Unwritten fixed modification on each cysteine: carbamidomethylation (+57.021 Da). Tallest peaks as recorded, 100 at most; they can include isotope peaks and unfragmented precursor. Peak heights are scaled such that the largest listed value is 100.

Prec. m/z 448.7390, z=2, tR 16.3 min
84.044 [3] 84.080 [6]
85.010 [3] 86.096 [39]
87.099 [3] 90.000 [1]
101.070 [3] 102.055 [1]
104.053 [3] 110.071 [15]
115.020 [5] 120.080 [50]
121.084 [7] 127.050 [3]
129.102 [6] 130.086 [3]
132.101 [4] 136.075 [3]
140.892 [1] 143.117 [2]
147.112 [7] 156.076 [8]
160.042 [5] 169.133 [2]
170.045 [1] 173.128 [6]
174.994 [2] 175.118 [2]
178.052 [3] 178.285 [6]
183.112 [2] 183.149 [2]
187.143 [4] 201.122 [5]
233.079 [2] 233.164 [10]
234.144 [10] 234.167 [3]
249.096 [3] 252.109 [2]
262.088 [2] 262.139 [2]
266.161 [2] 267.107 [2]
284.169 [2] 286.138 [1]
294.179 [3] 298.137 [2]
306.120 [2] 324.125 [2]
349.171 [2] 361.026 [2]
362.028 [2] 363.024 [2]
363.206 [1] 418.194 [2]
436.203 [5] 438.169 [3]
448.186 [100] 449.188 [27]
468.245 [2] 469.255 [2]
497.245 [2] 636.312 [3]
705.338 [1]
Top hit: VTLFSDSK, toss-up / FLSISDSK, long shot
Different peptides fit this precursor.
Fragment annotation (top candidate):
m/z 147.11: y1
m/z 234.14: y2
m/z 349.17: y3
m/z 436.20: y4
m/z 201.12: b2
m/z 129.10: y1-H2O
m/z 130.09: y1-NH3
m/z 418.19: y4-H2O
m/z 183.11: b2-H2O
m/z 173.13: a2
m/z 84.08: imm. K-NH3
m/z 86.10: imm. L/I
m/z 120.08: imm. F
m/z 87.10: imm. L/I isotope
m/z 121.08: imm. F isotope

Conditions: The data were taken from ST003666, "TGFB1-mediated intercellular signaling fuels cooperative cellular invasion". The sample comes from Homo sapiens. Conditioned media from leader and follower cultures; label-free LC-MS/MS proteomics on Orbitrap Fusion Lumos, searched against human UniProtKB/Swiss-Prot. The sample: material: conditioned medium; strain: follower subpopulation. Digestion: trypsin. Setup: Thermo Orbitrap Fusion Lumos Tribrid, HCD.